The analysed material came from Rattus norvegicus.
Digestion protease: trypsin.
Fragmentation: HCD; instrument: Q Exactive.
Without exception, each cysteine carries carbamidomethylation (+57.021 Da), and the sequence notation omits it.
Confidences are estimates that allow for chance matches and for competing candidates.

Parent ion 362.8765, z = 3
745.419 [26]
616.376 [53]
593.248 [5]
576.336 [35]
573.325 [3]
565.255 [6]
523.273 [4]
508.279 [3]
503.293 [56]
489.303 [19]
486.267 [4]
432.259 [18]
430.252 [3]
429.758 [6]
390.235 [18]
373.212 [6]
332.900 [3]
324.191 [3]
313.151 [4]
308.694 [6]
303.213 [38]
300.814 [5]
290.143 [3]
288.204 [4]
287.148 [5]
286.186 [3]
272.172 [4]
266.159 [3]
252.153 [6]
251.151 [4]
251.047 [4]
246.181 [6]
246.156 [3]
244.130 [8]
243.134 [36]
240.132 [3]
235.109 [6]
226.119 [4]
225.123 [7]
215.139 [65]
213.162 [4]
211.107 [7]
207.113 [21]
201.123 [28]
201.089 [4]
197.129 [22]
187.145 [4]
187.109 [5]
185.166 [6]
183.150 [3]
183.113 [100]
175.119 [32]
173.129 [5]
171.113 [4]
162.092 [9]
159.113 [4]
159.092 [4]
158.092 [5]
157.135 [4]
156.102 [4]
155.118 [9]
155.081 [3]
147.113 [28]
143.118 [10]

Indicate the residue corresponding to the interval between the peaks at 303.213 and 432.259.
The residue mass of glutamate (E) is 129.043, which matches the gap of 129.046.

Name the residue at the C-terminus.
R = arginine.

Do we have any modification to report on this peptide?
No, none to report.

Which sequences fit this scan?
1. EVIEIAEKR	near certain, 99%

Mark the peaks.
158.092 -> y1-17 | 175.119 -> y1 | 201.123 -> a2 | 211.107 -> b2-18 | 252.153 -> y4(2+) | 286.186 -> y2-17 | 303.213 -> y2 | 308.694 -> y5(2+) | 324.191 -> b3-18 | 373.212 -> y6(2+) | 429.758 -> y7(2+) | 432.259 -> y3 | 486.267 -> y4-17 | 503.293 -> y4 | 616.376 -> y5 | 745.419 -> y6

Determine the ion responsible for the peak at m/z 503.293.
The annotation at m/z 503.293 is y4, which stands for the last 4 residues (AEKR), charge 1+.

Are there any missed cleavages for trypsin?
Number missed: 1, directly after K8.

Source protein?
Phytanoyl-CoA dioxygenase, peroxisomal (Phyh, P57093), residues 303 to 311.

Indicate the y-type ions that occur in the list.
y1, y2, y3, y4, y5, y6 and y7.